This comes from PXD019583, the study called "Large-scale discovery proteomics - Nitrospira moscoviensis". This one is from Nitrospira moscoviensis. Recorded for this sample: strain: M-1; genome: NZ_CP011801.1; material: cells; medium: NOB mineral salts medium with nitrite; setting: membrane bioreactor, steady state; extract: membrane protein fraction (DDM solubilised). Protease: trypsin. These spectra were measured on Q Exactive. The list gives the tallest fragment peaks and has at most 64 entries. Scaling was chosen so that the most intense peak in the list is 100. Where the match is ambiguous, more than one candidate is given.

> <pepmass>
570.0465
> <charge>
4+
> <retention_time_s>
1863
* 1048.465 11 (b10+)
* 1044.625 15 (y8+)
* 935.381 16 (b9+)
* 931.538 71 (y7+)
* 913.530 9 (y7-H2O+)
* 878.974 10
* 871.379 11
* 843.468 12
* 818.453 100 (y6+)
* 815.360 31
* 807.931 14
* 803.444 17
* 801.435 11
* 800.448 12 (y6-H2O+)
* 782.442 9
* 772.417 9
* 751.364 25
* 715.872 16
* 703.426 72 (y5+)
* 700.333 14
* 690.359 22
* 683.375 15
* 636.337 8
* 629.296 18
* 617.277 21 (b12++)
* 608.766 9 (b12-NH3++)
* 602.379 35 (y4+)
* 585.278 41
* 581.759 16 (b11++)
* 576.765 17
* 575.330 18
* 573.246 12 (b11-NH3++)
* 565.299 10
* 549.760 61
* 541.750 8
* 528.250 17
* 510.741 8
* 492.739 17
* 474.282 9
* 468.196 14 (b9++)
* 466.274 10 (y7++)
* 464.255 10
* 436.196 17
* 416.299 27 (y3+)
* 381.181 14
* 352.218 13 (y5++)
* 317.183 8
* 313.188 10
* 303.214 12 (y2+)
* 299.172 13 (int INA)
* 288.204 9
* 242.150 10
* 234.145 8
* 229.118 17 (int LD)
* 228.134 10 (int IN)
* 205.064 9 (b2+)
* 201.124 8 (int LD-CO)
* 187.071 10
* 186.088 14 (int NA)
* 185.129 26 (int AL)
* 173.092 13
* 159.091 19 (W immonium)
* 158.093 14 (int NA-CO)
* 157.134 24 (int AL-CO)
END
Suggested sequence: M[+15.9949]GNTRMNGGINALLDTWIRK
Posterior probability: 90%
Next best: MGNTRM[+15.9949]NGGINALLDTWIRK (confidence 10%)
Modifications: oxidation on M1
Molecular formula: C96H161N31O29S2
Share of listed intensity explained: 53%
Bond coverage: 11 of 19
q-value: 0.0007
Stretches of unproven order: M1-G2, N3-G9, R19-K20